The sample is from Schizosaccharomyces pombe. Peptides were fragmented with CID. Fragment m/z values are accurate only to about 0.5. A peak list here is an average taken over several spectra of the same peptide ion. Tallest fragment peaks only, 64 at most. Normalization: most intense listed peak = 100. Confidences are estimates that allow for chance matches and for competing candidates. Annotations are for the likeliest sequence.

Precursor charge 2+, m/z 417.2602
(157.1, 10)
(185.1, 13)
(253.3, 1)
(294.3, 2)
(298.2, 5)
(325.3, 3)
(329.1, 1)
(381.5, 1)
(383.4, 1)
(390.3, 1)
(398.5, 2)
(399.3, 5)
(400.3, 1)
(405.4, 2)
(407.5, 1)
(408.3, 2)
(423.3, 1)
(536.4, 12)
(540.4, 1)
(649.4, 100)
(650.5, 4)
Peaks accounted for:
y2 +FK 294.3
y3 +E 423.3
y4 +I 536.4
y5 +L 649.4
y5²⁺ 325.3
b2 +AI 185.1
b3 +L 298.2
b5 +IE 540.4
a2 157.1
y5+i 650.5
Matches: {"AILIEFK": "99%"}
Molecular formula: C41H68N8O10
Protein's organism: Schizosaccharomyces pombe
Order not fixed by the main ion series: A1-I2, F6-K7